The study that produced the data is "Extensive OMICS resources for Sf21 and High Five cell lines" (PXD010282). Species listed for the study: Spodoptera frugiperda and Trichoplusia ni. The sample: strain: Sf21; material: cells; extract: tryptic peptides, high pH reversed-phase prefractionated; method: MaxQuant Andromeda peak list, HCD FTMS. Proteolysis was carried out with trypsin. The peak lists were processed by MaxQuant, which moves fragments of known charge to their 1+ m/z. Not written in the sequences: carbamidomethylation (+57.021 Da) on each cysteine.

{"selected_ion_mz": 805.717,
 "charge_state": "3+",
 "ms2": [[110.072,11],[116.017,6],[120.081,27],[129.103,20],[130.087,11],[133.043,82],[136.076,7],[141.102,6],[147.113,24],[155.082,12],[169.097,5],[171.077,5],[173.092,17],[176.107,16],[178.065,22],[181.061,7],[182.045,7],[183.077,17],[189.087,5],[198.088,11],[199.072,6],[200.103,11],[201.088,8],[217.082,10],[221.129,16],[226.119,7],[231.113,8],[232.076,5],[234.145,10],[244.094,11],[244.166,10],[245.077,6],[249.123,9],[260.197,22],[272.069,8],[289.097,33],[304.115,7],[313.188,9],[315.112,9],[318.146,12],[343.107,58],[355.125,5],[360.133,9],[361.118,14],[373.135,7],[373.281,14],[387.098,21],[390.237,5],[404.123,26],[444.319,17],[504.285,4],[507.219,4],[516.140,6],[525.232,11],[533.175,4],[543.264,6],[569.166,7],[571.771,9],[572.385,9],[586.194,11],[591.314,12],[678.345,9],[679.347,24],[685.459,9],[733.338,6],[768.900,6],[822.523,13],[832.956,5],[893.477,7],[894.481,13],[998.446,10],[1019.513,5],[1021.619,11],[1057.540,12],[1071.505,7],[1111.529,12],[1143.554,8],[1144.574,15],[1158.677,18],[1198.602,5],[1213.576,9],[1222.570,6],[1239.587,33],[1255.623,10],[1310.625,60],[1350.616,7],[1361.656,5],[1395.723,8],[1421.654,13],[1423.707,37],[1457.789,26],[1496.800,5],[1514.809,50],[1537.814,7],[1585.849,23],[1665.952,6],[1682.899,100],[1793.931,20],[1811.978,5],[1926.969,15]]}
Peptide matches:
- EACQDEPAGPSDHAQHLQALLK (very strong, 99%)
Theoretical neutral mass: 2414.1285 Da
Backbone bonds with an ion: 16 of 21
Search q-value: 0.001
Order taken from the database: D5-E6, P10-D12, A14-Q15, L17-Q18
Peaks accounted for:
y1 +K	147.11
y2 +L	260.20
y3 +L	373.28
y4 +A	444.32
y6 +LQ	685.46
y7 +H	822.52
y9 +AQ	1021.62
y10 +H	1158.68
y13 +PSD	1457.79
y14 +G	1514.81
y15 +A	1585.85
y16 +P	1682.90
y18 +DE	1926.97
y21^2 +ACQ	1143.55
b2 +EA	201.09
b3 +C	361.12
y1-H2O	129.10
y1-NH3	130.09
y14-H2O	1496.80
y16-H2O^2	832.96
y17-H2O	1793.93
y19-NH3^2	1019.51
b2-H2O	183.08
b3-H2O	343.11
b5-H2O	586.19
a2	173.09
int. PAG	226.12
int. LQA	313.19
int. QDE-H2O	355.13
int. ACQ	360.13
int. QDE	373.14
int. CQD	404.12
int. PAGPSD	525.23
imm. H	110.07
imm. C(cam)	133.04